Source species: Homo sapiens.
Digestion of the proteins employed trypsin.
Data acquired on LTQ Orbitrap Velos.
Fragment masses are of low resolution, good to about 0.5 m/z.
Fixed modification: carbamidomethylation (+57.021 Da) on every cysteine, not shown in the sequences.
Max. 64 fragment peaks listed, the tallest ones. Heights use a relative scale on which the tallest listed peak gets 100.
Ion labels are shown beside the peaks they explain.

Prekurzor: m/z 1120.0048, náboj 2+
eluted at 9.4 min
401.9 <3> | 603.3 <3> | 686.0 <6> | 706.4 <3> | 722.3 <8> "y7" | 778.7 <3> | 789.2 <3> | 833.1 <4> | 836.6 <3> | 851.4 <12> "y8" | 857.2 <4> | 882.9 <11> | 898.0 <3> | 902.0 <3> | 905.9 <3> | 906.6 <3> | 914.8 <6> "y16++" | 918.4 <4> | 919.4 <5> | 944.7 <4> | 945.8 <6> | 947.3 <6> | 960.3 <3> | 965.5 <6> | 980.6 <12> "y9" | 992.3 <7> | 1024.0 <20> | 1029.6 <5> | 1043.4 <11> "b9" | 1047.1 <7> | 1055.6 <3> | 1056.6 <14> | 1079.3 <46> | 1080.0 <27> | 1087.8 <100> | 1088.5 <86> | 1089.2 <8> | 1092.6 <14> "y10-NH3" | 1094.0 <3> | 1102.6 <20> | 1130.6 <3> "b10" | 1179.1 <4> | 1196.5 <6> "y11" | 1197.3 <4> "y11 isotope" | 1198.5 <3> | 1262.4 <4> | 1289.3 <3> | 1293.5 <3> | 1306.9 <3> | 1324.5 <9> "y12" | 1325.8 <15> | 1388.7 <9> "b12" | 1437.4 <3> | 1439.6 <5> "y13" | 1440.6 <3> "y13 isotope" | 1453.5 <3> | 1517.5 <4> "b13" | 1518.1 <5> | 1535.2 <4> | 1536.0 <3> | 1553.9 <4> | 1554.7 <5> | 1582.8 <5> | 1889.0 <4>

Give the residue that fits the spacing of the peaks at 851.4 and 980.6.
The residue matching the gap of 129.2 is glutamate (E), residue mass 129.0.

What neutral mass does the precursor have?
(m/z − 1.00728) × 2 = 2237.995 Da.

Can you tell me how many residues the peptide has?
20 residues long.

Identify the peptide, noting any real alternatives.
  [-17.0265]-QAVEM[+15.9949]KNDKSEEEQSSSSVK 90%

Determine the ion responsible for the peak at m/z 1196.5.
At m/z 1196.5: y11, corresponding to the last 11 residues (SEEEQSSSSVK), charge 1+.

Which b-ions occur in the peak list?
b9, b10, b12 and b13.

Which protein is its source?
Heterogeneous nuclear ribonucleoproteins C1/C2 (HNRNPC, P07910), residues 224 to 243.